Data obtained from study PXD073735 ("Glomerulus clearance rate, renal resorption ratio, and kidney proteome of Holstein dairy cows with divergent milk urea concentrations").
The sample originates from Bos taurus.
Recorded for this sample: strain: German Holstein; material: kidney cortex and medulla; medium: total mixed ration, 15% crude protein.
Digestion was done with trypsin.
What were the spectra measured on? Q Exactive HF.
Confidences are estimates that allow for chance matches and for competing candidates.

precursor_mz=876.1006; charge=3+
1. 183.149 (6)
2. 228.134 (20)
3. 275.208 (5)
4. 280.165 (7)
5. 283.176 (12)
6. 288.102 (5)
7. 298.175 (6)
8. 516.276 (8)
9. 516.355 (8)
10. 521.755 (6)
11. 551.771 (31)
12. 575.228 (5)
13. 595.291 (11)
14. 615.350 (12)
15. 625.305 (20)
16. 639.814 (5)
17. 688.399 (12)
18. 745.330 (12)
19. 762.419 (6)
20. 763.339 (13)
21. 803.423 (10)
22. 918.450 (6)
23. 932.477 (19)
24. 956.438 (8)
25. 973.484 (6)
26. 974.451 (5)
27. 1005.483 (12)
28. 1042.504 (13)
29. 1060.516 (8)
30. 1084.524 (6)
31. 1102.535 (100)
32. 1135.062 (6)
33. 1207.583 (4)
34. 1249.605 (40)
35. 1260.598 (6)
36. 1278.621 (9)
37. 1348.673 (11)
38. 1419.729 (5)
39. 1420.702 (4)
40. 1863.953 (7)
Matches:
- GLGMGM(ox)TVPISFAVFPSDDGDLQKK, 65%
- GLGM(ox)GMTVPISFAVFPSDDGDLQKK, 35%
Positional isomers that this scan does not fully resolve.
Neutral mass: 2625.280 Da
What each peak is for the first candidate:
1. 183.149 (6) = unassigned
2. 228.134 (20) = b(3)
3. 275.208 (5) = y(2)
4. 280.165 (7) = int(TVP-H2O)
5. 283.176 (12) = unassigned
6. 288.102 (5) = unassigned
7. 298.175 (6) = int(TVP)
8. 516.276 (8) = unassigned
9. 516.355 (8) = y(4)
10. 521.755 (6) = unassigned
11. 551.771 (31) = y(10)^2+
12. 575.228 (5) = unassigned
13. 595.291 (11) = unassigned
14. 615.350 (12) = int(PISFAV)
15. 625.305 (20) = y(11)^2+
16. 639.814 (5) = unassigned
17. 688.399 (12) = y(6)
18. 745.330 (12) = b(8)-H2O
19. 762.419 (6) = unassigned
20. 763.339 (13) = b(8)
21. 803.423 (10) = y(7)
22. 918.450 (6) = y(8)
23. 932.477 (19) = y(17)^2+
24. 956.438 (8) = unassigned
25. 973.484 (6) = b(10)
26. 974.451 (5) = unassigned
27. 1005.483 (12) = y(9)
28. 1042.504 (13) = b(11)-H2O
29. 1060.516 (8) = b(11)
30. 1084.524 (6) = y(10)-H2O
31. 1102.535 (100) = y(10)
32. 1135.062 (6) = unassigned
33. 1207.583 (4) = b(12)
34. 1249.605 (40) = y(11)
35. 1260.598 (6) = unassigned
36. 1278.621 (9) = b(13)
37. 1348.673 (11) = y(12)
38. 1419.729 (5) = unassigned
39. 1420.702 (4) = unassigned
40. 1863.953 (7) = y(17)